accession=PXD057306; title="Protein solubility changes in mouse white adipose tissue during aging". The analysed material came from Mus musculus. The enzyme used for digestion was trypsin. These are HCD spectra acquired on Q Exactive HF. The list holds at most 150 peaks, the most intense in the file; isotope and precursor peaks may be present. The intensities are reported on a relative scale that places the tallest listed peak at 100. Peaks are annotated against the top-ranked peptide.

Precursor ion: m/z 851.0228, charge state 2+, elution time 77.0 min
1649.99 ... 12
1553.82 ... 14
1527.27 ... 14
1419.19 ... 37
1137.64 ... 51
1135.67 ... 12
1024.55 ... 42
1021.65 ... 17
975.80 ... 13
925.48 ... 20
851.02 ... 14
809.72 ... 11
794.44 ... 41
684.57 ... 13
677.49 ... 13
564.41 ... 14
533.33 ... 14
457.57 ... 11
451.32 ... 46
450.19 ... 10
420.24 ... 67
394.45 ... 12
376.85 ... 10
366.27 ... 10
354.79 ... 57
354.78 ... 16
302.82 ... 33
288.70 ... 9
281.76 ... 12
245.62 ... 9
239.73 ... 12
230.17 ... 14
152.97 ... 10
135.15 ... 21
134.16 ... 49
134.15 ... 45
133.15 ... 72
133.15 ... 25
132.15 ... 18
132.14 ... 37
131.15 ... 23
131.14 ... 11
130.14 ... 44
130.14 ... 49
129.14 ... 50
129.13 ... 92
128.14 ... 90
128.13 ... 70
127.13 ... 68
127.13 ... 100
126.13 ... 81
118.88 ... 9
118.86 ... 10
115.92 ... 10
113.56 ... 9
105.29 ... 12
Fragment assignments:
reporter	126.13
reporter	127.13
reporter	127.13
reporter	128.13
reporter	128.14
reporter	129.13
reporter	129.14
reporter	130.14
reporter	130.14
reporter	131.14
reporter	131.15
reporter	132.14
reporter	132.15
reporter	133.15
reporter	133.15
reporter	134.15
reporter	134.16
reporter	135.15
b1+	420.24
y1+	451.32
b2+	533.33
y2+	564.41
y3+	677.49
b5+	794.44
parent++	851.02
b6+	925.48
y7+	1021.65
b7+	1024.55
b8+	1137.64
Call: (+304.21)-DIFGGMVLLK(+304.21), firm, 99%
PTMs: a TMTpro tag on the N-terminus and a TMTpro tag on K10; Chemical formula: C67[13C]14H135N13[15N]4O19S; Mass error: +7.0 ppm; Matched intensity: 76%; Backbone bonds with an ion: 8 of 9; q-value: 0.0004; Protein match: Long-chain fatty acid transport protein 4 (Slc27a4, Q91VE0)